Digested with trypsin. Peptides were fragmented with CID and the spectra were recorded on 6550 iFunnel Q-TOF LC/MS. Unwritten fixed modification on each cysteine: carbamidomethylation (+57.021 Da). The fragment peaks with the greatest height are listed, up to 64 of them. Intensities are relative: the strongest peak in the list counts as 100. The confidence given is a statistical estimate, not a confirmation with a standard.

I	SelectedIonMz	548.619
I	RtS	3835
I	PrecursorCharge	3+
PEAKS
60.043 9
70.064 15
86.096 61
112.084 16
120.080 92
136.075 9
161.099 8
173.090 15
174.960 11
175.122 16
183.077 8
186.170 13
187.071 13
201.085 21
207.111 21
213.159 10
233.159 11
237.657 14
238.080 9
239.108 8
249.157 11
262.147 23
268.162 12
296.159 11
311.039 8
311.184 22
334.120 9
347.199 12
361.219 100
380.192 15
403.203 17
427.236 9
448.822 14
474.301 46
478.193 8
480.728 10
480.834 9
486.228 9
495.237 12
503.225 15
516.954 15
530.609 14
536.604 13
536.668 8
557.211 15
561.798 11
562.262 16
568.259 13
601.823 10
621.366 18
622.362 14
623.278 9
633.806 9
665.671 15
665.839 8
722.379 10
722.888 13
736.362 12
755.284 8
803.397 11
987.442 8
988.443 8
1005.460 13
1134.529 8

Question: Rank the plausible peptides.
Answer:
  EAIEHLGADSFLVSR (confidence 99%)

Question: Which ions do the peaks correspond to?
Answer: 60.04 immonium S, 86.10 immonium L/I, 120.08 immonium F, 173.09 a2, 175.12 y1, 183.08 b2-H2O, 187.07 internal AD, 201.09 b2, 213.16 internal LV, 237.66 y4++, 262.15 y2, 296.16 b3-H2O, 311.18 y5++, 361.22 y3, 380.19 internal IEH, 403.20 y7-H2O++, 474.30 y4, 503.23 b10-H2O++, 562.26 b5-H2O, 621.37 y5, 665.84 y12++, 722.38 y13++, 803.40 b8-H2O, 1005.46 b10-H2O

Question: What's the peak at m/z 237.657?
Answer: That peak, m/z 237.657, is y4++: the last 4 residues (LVSR), charge 2+.

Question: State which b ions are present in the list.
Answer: b2.

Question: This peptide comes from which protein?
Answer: mannitol dehydrogenase (L484_002334, W9R066, Morus notabilis), residues 222 to 236; the same sequence is also encoded elsewhere (other genes: 1).